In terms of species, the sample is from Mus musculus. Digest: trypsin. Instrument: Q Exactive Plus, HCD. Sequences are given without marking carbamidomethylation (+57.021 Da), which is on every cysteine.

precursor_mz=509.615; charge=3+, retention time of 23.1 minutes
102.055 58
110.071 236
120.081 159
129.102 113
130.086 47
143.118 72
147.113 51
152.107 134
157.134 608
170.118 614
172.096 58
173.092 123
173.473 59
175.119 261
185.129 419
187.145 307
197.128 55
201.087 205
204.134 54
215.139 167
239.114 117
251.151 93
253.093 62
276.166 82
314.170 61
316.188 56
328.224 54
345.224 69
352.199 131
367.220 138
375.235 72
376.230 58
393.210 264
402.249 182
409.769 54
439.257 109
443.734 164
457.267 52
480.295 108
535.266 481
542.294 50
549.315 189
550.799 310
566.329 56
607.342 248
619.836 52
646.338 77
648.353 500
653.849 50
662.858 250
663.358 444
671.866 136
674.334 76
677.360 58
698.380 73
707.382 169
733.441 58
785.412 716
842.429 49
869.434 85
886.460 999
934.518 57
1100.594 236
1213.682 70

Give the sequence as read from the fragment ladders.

The neutral mass is 1525.823 Da for the 3+ precursor at m/z 509.615.

y series (read from the C-terminus; start 19.018, water plus a proton):
y1 175.119: +156.101 = R
y2 276.166: +101.047 = T
y3 375.235: +99.069 = V
y4 535.266: +160.031 = C(+57.02)
y5 648.353: +113.087 = L/I
y6 785.412: +137.059 = H
y7 886.460: +101.048 = T
y? 1100.594: +214.134 = possibly L/I + T (order not shown)
y? 1213.682: +113.088 = L/I
From: last y ion; to: whole peptide (MH+); difference: 313.15 = an open gap

From the N-terminus, the b series, with one proton (1.007) as its origin:
b2 185.129: +184.122 = possibly A + L/I (order not shown)
b3 314.170: +129.041 = E

Sequence with mass gaps: {184.122}EL{214.134}THLCVTR. Leu and Ile weigh the same, so both are written L.

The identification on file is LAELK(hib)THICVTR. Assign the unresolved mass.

LA weighs 184.121, for the gap of 184.122.
K(hib) weighs 214.132, for the gap of 214.134.
Its calculated mass is 1525.829 Da, and the precursor gives 1525.823.

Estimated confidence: fairly confident
Labelled peaks: y1 (175.119); y2 (276.166); y3 (375.235); y4 (535.266); y5 (648.353); y6 (785.412); y6^2 (393.210); y7 (886.460); y7^2 (443.734); y8 (1100.594); y8^2 (550.799); y9 (1213.682); y9^2 (607.342); y10^2 (671.866); y11^2 (707.382); b2 (185.129); b3 (314.170); y7-17 (869.434); y10-18^2 (662.858); y11-18^2 (698.380); a2 (157.134); AE-28 internal (173.092); AE internal (201.087); TH internal (239.114); HI internal (251.151); K(hib)T internal (316.188); LK(hib) internal (328.224); THI internal (352.199); ELK(hib)-18 internal (439.257); ELK(hib) internal (457.267); LK(hib)TH internal (566.329); imm. E (102.055); imm. H (110.071)